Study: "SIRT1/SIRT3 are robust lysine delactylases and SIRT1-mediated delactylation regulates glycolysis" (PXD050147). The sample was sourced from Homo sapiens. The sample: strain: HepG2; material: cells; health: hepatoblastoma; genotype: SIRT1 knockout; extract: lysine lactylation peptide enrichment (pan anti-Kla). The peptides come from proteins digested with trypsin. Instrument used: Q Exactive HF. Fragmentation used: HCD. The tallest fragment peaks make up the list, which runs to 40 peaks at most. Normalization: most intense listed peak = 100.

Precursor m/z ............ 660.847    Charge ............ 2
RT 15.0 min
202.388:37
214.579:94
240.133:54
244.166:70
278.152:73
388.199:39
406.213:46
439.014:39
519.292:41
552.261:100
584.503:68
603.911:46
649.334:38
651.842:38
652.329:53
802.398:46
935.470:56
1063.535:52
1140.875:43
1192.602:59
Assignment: KEQSK(+72.02)ELQMK (medium)
Peak identities: 240.133 [b2-H2O], 278.152 [y2], 388.199 [y3-H2O], 406.213 [y3], 519.292 [y4], 651.842 [parent-H2O++], 652.329 [parent-NH3++], 802.398 [b6], 935.470 [y7], 1063.535 [y8], 1192.602 [y9]